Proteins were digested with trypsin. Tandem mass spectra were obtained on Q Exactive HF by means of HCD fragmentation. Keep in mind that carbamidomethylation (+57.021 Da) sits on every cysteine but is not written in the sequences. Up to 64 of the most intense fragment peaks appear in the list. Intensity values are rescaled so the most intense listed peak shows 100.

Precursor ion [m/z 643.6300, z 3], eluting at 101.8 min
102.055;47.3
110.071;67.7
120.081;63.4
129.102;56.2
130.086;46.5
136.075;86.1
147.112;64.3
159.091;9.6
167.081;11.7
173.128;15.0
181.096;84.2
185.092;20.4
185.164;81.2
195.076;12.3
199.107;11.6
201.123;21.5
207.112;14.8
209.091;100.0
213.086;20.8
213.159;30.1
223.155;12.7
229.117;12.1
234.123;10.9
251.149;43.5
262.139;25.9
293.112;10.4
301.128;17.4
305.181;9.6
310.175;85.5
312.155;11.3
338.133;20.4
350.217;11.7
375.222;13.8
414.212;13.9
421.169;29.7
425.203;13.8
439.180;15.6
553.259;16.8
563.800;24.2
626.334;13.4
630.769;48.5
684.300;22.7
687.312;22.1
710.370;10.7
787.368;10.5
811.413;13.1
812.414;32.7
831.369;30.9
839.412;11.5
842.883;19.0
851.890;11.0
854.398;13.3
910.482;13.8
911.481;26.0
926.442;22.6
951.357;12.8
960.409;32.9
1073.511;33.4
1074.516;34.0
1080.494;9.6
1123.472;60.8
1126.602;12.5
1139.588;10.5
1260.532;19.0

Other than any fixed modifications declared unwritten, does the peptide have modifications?
No, none to report.

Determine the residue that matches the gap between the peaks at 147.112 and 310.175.
With a residue mass of 163.063, tyrosine (Y) matches the gap of 163.063.

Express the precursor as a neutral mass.
The calculation (m/z − 1.00728) × 3 returns 1927.868 Da.

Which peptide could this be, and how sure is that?
EPETVLHYEFMQDYK (confident)

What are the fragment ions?
b2-H2O 209.09, immonium Y 136.08, y2 310.18, immonium H 110.07, y1 147.11, immonium F 120.08, y8 1123.47, y1-H2O 129.10, y9 2+ 630.77, a1 102.06, y1-NH3 130.09, int LH 251.15, y7 960.41, y6 831.37, y5 684.30, y10 2+ 687.31, int TV 201.12, b3-H2O 338.13, y13-H2O 2+ 842.88, y9 1260.53, int HY 301.13, y4 553.26, b4-H2O 439.18, int TV-CO 173.13, int LHY 414.21, y3 425.20, int LH-CO 223.16, int VLH 350.22, a2 199.11, y13 2+ 851.89, y12 2+ 787.37, int YE 293.11, b9-H2O 1080.49
Looks chimeric with: LVFSELYEASK (2+), giving b2 213.16, y3 305.18, y6 710.37, y7 839.41, y8 926.44, y9 1073.51